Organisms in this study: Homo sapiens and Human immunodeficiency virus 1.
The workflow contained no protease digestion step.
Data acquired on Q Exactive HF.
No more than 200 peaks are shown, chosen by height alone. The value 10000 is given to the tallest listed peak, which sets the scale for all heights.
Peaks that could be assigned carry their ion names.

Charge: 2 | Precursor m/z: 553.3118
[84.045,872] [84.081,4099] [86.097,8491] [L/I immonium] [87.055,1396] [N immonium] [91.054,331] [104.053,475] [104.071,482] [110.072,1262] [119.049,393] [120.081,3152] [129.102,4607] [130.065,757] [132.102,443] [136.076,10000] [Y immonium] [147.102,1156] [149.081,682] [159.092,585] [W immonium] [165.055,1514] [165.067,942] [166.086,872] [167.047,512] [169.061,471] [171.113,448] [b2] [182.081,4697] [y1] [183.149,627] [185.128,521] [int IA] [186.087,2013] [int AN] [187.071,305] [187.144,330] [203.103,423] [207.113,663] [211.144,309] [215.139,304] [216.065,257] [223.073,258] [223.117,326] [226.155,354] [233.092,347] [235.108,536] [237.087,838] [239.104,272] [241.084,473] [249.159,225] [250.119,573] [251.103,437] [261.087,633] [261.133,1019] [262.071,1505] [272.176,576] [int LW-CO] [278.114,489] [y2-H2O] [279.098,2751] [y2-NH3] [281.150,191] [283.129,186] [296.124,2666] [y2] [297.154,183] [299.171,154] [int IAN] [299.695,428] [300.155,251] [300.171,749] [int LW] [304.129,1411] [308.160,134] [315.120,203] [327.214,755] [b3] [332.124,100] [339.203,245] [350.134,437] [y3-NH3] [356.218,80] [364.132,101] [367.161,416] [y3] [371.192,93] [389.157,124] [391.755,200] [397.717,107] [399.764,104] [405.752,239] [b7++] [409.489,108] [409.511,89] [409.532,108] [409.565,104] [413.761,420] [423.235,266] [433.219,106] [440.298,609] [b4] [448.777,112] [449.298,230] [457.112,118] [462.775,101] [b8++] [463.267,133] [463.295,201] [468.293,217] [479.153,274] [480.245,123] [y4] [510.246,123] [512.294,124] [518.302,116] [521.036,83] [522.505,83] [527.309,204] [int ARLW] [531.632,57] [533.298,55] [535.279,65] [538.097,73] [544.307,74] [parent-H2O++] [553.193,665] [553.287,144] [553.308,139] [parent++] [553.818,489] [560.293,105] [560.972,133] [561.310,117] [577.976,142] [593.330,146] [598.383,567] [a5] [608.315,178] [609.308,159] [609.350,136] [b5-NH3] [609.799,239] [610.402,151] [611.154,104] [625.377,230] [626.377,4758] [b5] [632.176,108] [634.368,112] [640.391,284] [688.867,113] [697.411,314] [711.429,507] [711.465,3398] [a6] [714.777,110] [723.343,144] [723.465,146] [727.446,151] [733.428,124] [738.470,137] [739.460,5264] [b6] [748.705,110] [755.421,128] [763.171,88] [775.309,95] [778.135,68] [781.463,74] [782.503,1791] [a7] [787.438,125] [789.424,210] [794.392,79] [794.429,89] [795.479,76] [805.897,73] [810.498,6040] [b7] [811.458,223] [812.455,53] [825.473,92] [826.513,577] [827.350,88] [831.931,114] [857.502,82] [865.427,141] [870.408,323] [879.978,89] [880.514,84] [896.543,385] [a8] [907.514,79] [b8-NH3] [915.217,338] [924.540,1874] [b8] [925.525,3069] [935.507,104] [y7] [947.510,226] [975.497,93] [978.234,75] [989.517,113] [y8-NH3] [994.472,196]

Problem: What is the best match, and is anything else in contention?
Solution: VARLWIANY (confidence 0.99)
Looks chimeric with: LTPIQIEAAYHLGPH, 3+, precursor 553.97. Ions: b2 215.139, y4 423.235, y5 560.293, y7 794.392, y8 865.427, y9 994.472